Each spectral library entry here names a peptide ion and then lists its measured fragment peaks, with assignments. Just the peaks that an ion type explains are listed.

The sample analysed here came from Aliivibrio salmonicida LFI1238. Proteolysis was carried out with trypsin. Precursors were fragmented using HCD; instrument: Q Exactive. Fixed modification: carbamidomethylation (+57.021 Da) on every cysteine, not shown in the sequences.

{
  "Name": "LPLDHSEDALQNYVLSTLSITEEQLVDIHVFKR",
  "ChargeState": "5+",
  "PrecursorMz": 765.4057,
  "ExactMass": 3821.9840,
  "mass": [353.18, 371.19, 377.18, 415.25, 450.28, 489.73, 549.35, 610.30, 658.81, 667.32, 686.41, 692.39, 748.85, 756.91, 798.39, 798.89, 799.49, 807.44, 907.49, 908.00, 914.52, 964.04, 978.45, 1013.59, 1058.08, 1091.53, 1114.62, 1115.12, 1126.67, 1219.60, 1254.73, 1613.86],
  "rel": [27, 29, 19, 19, 43, 38, 32, 58, 21, 98, 65, 29, 79, 31, 19, 28, 77, 100, 77, 97, 75, 37, 82, 60, 36, 50, 34, 59, 34, 23, 19, 20],
  "annotation": ["internal-EQL-H2O", "internal-EQL", "internal-NYV", "internal-LSTL", "y3+", "b9++", "y4+", "b11++", "b12-NH3++", "b12++", "y5+", "y11++", "b13++", "y12++", "b14++", "b14++ isotope", "y6+", "y13++", "y15++", "y15++ isotope", "y7+", "y16++", "b9+", "y8+", "y18++", "b10+", "y19++", "y19++ isotope", "y9+", "b11+", "y10+", "y13+"]
}
Conf.: 0.99

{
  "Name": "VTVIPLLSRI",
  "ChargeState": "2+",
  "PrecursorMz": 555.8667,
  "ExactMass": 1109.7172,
  "mass": [86.10, 173.13, 183.11, 183.15, 185.16, 201.12, 211.14, 213.16, 282.18, 300.19, 314.21, 349.73, 375.23, 488.32, 601.40, 681.43, 698.45, 811.54, 910.61],
  "rel": [100, 11, 17, 5, 6, 16, 5, 2, 39, 7, 2, 8, 2, 4, 2, 2, 39, 4, 3],
  "annotation": ["imm(L/I)", "a2+", "b2-H2O+", "internal-IP-CO", "internal-VI-CO", "b2+", "internal-IP", "internal-VI", "b3-H2O+", "b3+", "internal-TVI", "y6++", "y3+", "y4+", "y5+", "y6-NH3+", "y6+", "y7+", "y8+"]
}
Conf.: 0.99

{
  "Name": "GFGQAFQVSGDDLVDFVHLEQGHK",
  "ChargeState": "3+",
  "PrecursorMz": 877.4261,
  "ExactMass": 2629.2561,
  "mass": [186.09, 191.12, 200.14, 205.10, 219.11, 228.13, 257.12, 262.12, 276.13, 284.17, 333.16, 341.19, 347.17, 375.11, 390.18, 444.19, 452.23, 461.21, 469.25, 580.28, 598.30, 711.38, 830.42, 848.44, 854.92, 855.42, 898.43, 947.51, 947.97, 1003.49, 1085.53, 1094.57, 1121.06, 1209.60, 1308.67, 1421.76, 1795.86],
  "rel": [44, 16, 20, 73, 17, 20, 28, 25, 67, 16, 28, 18, 35, 38, 19, 29, 16, 22, 27, 18, 40, 55, 14, 100, 14, 19, 51, 30, 23, 35, 21, 46, 23, 87, 43, 15, 24],
  "annotation": ["internal-GQ", "internal-AF-CO", "internal-QV-CO", "b2+", "internal-AF", "internal-QV", "internal-GQA", "b3+", "internal-FQ", "y2+", "internal-FGQ", "y3+", "internal-QAF", "internal-SGDD", "b4+", "b5-NH3+", "y4-NH3+", "b5+", "y4+", "y5-H2O+", "y5+", "y6+", "y7-H2O+", "y7+", "y15++", "y15++ isotope", "y16++", "y8+", "y17++", "y18-NH3++", "y19++", "y9+", "y20++", "y10+", "y11+", "y12+", "y16+"]
}
Conf.: 0.99

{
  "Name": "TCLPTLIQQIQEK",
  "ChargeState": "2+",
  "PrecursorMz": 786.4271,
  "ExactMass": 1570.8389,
  "mass": [129.10, 130.09, 147.11, 171.11, 181.10, 187.14, 199.11, 215.14, 234.09, 240.10, 242.15, 257.12, 258.11, 258.14, 262.09, 276.16, 294.18, 312.19, 370.21, 375.17, 386.20, 387.19, 404.21, 425.28, 483.29, 517.30, 553.33, 599.35, 628.33, 645.36, 681.39, 755.41, 756.39, 773.41, 886.50, 999.58, 1100.63, 1197.68, 1310.77],
  "rel": [11, 4, 6, 6, 8, 3, 7, 3, 14, 3, 6, 4, 4, 6, 100, 5, 11, 11, 8, 14, 6, 7, 7, 7, 3, 8, 4, 9, 3, 8, 7, 4, 8, 13, 14, 8, 6, 42, 4],
  "annotation": ["y1-H2O+", "y1-NH3+", "y1+", "internal-PT-CO", "internal-PT-H2O", "internal-TL-CO", "internal-PT", "internal-TL", "a2+", "internal-QE-H2O", "internal-IQ", "internal-QQ", "internal-QE", "y2-H2O+", "b2+", "y2+", "internal-LPT-H2O", "internal-LPT", "internal-IQQ", "b3+", "y3-H2O+", "y3-NH3+", "y3+", "internal-LPTL", "internal-LIQQ", "y4+", "internal-PTLIQ", "y10++", "y5-NH3+", "y5+", "internal-PTLIQQ", "y6-H2O+", "y6-NH3+", "y6+", "y7+", "y8+", "y9+", "y10+", "y11+"]
}
Conf.: 0.99